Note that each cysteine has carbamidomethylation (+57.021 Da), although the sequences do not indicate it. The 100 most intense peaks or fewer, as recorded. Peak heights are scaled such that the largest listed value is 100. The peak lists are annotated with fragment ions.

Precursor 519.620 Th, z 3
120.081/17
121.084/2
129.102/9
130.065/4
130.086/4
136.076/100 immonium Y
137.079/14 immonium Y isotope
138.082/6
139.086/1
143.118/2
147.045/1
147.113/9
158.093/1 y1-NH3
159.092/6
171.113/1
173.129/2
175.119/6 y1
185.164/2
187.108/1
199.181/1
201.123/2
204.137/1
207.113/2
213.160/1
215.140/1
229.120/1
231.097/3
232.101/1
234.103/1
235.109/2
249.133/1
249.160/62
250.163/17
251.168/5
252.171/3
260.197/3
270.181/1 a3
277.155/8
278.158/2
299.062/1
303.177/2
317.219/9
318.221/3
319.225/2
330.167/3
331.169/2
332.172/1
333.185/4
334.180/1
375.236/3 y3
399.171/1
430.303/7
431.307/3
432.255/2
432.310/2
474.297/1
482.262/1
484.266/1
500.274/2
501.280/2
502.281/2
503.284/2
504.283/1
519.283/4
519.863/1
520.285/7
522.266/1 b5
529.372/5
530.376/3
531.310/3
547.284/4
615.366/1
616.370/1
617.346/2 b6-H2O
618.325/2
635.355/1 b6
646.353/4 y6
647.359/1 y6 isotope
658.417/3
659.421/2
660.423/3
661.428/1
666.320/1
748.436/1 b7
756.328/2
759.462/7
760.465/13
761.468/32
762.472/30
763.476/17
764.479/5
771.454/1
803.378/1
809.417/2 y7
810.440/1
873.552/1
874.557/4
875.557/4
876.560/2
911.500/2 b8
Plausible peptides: {"SPLHSILYDGVSLR": "secure"}
Mods: none
Elemental formula: C70H113N19O21
Share of listed intensity explained: 25%
Bonds covered: 6 of 13
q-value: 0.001
Protein match: Methylthioribose-1-phosphate isomerase (MRI1, A0A8V0XJU7)
Residues: 14-27
Taxon: Gallus gallus
Precursor neutral mass: 1555.838 Da
Order not fixed by the main ion series: S1-S5, D9-V11, S12-L13
Likely co-fragmented peptide: YITEVLGIK, 2+, precursor 518.31. Ions: y1 147.11, y2 260.20, b2 277.16, y3 317.22, y4 430.30, y5 529.37, y6 658.42, y7 759.46

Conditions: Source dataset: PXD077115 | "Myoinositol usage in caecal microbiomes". Sample organism: Gallus gallus. Conditions of this sample: material: enrichment culture cell pellet from caecal digesta; treatment: 13C-labelled myo-inositol, 1 mM; dose: 1 mM; time: 8 hour incubation; medium: anaerobic minimal medium, 39 °C. The peptides result from digestion with trypsin. The fragmentation method was HCD, and the measurements were made on Q Exactive HF.